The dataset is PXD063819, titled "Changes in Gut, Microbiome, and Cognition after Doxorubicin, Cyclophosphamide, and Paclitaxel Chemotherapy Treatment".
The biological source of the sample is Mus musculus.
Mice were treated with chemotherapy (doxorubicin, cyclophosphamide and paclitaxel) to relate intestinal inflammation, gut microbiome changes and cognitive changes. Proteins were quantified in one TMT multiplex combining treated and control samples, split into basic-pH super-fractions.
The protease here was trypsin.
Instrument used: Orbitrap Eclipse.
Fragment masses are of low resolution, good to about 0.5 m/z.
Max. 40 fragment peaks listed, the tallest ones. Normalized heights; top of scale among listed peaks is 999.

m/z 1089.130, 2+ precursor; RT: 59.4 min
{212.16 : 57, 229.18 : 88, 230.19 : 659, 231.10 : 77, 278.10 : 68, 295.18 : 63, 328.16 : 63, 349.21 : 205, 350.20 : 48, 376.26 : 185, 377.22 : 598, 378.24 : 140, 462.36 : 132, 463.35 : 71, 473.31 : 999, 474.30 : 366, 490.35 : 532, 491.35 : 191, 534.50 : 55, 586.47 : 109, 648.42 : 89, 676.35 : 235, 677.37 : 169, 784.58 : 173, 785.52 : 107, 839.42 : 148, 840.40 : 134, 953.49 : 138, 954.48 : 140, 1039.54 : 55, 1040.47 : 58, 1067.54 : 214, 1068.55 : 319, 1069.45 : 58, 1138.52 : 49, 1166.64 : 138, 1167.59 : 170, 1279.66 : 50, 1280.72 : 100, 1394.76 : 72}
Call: [TMT6plex]-FIWYNNVINPTLPK[TMT6plex]
Confidence: secure
Modified residues: a TMT 6/10/11-plex tag on the N-terminus and a TMT 6/10/11-plex tag on K14
Chemical formula: C100[13C]8H163N21[15N]2O24
Theoretical neutral mass: 2176.2450 Da
Matched intensity: 66%
Backbone bonds with an ion: 12 of 13
Source protein: Pancreatic triacylglycerol lipase (Pnlip, Q6P8U6)
Location: 417-430
Residues whose order the peaks leave open: P10-T11
What each peak is: [(349.21, "a1"), (376.26, "y1"), (377.22, "b1"), (378.24, "b1 13C"), (462.36, "a2"), (473.31, "y2"), (474.30, "y2 13C"), (490.35, "b2"), (491.35, "b2 13C"), (586.47, "y3"), (648.42, "a3"), (676.35, "b3"), (784.58, "y5"), (785.52, "y5 13C"), (839.42, "b4"), (953.49, "b5"), (1039.54, "a6"), (1067.54, "b6"), (1138.52, "a7"), (1166.64, "b7"), (1279.66, "b8")]